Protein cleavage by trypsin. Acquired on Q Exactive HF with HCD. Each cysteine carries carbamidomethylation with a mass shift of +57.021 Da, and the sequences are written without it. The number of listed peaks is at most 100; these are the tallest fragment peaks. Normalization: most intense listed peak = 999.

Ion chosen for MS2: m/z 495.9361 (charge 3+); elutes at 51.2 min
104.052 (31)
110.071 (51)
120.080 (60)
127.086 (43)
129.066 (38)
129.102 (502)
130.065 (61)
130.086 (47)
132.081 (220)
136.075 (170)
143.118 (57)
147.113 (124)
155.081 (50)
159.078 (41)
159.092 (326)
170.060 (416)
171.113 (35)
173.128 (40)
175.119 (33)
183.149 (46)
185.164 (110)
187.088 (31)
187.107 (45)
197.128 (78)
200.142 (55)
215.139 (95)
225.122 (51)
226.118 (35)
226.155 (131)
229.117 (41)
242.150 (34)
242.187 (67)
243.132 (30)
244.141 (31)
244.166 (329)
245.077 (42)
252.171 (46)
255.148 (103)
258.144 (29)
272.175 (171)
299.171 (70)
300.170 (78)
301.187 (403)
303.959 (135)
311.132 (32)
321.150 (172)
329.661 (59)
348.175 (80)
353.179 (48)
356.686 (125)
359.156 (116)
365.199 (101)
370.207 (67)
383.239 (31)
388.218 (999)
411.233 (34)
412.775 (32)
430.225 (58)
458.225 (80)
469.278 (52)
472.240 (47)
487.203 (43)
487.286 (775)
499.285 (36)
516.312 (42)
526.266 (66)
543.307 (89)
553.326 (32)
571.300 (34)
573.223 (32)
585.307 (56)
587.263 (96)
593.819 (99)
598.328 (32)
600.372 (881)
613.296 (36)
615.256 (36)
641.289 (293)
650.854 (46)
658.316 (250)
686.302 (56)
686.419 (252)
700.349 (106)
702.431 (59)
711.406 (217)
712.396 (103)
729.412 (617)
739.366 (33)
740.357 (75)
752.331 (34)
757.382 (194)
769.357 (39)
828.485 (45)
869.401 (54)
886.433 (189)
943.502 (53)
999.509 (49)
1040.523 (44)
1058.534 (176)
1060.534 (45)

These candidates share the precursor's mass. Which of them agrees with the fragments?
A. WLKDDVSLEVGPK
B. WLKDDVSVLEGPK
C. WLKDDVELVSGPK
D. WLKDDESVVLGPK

C.

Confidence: secure, 99%
Peaks accounted for: 147.11 = y_1, 244.17 = y_2, 301.19 = y_3, 388.22 = y_4, 487.29 = y_5, 600.37 = y_6, 729.41 = y_7, 828.49 = y_8, 943.50 = y_9, 1058.53 = y_10, 593.82 = y_11^2+, 300.17 = b_2, 658.32 = b_5, 329.66 = b_5^2+, 757.38 = b_6, 886.43 = b_7, 999.51 = b_8, 129.10 = y_1-H2O, 130.09 = y_1-NH3, 226.16 = y_2-H2O, 370.21 = y_4-H2O, 469.28 = y_5-H2O, 711.41 = y_7-H2O, 712.40 = y_7-NH3, 1040.52 = y_10-H2O, 585.31 = y_11-NH3^2+, 411.23 = b_3-NH3, 526.27 = b_4-NH3, 641.29 = b_5-NH3, 321.15 = b_5-NH3^2+, 739.37 = b_6-H2O, 740.36 = b_6-NH3, 869.40 = b_7-NH3, 272.18 = a_2, 127.09 = int GP-CO, 155.08 = int GP, 187.11 = int VS, 215.14 = int EL-CO, 225.12 = int EL-H2O, 229.12 = int VE, 242.19 = int LK, 243.13 = int EL, 359.16 = int KDD, 458.23 = int KDDV, 472.24 = int LKDD, 159.09 = Imm-W